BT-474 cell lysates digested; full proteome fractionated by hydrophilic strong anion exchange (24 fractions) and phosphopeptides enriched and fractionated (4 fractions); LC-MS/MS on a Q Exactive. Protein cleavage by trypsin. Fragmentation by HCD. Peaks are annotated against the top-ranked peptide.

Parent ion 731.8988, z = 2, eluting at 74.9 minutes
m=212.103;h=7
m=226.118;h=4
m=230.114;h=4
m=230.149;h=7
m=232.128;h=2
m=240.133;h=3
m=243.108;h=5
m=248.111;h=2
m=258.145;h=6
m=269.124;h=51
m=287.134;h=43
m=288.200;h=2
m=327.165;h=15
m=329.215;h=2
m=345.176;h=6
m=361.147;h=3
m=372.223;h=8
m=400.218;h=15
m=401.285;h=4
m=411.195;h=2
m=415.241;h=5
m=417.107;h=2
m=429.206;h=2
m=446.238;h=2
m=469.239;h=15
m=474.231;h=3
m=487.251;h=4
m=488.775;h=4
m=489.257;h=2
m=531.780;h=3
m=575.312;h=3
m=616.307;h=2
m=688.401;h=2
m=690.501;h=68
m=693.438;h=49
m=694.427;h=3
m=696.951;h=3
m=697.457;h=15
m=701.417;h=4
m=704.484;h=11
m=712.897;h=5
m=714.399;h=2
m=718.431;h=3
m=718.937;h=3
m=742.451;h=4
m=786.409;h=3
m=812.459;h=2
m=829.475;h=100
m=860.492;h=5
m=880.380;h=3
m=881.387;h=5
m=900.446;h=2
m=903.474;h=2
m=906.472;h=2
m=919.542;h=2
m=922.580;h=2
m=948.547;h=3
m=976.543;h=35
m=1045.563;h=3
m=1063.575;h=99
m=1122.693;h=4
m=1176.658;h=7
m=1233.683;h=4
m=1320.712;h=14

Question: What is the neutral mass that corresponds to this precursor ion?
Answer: Applying (m/z − 1.00728) × 2 yields 1461.783 Da.

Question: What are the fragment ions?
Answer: 212.10 b2-H2O, 230.11 b2, 240.13 int. SGI-H2O, 258.15 int. SGI, 269.12 b3-H2O, 287.13 b3, 288.20 y2, 345.18 int. SGIS, 372.22 a4, 400.22 b4, 401.29 y3, 415.24 y7++, 469.24 b5-H2O, 487.25 b5, 488.78 y8++, 616.31 b6-H2O, 829.48 y7, 976.54 y8, 1045.56 y9-H2O, 1063.58 y9, 1176.66 y10, 1233.68 y11, 1320.71 y12

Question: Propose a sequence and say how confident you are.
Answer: [Carbamyl]-VSGISFPTTELLR [near certain, 99%]

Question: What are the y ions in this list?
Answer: y2, y3, y7, y8, y9, y10, y11 and y12.

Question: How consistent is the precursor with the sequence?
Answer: A theoretical m/z of 731.8986 puts the error at +0.2 ppm.

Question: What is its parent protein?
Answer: Threonine--tRNA ligase, mitochondrial (TARS2, Q9BW92), residues 276 to 288.